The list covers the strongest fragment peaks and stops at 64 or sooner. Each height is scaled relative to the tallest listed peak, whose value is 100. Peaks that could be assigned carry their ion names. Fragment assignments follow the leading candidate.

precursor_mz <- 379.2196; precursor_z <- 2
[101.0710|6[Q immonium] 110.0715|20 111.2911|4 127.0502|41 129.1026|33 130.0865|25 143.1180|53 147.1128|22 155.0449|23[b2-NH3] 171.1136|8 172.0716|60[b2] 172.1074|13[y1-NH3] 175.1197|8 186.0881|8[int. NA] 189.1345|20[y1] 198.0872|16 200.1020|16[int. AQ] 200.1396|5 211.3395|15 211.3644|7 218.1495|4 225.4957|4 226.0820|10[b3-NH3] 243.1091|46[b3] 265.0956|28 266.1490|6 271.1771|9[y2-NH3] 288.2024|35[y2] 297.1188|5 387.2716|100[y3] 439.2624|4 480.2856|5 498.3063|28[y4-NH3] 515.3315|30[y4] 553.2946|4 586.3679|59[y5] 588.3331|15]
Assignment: GNAQVVR(me) [good]
Modifications: methylation on R7; Elemental formula: C31H56N12O10; Calculated monoisotopic mass: 756.4242 Da; Precursor mass error: +0.5 ppm; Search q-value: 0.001; Taxon: Bacillus subtilis; Neutral mass: 756.425 Da; Stretches of unproven order: G1-N2

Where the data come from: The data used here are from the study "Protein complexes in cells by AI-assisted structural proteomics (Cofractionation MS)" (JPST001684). This one is from Bacillus subtilis subsp. subtilis str. 168. Experimental condition: strain: 168. The enzyme used for digestion was trypsin. Instrument for these spectra: Q Exactive.